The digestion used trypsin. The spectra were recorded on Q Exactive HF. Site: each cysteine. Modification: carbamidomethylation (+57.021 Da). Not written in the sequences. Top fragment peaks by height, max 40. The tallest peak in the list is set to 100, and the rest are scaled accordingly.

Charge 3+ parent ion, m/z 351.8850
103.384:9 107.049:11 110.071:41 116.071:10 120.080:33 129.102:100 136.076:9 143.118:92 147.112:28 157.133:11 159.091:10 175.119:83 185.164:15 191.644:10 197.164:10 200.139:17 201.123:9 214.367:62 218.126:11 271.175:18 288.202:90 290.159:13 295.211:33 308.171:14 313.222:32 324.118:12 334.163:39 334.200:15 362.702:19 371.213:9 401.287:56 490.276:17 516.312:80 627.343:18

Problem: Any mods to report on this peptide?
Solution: No modification to report.

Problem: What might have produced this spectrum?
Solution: AKLPQDIIR [very high, 99%]

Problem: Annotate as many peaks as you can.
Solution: 288.202 [y2], 175.119 [y1], 516.312 [y4], 401.287 [y3], 295.211 [b3-H2O], 313.222 [b3], 362.702 [y6-NH3++], 271.175 [y2-NH3], 627.343 [y5-NH3], 200.139 [b2], 371.213 [y6++]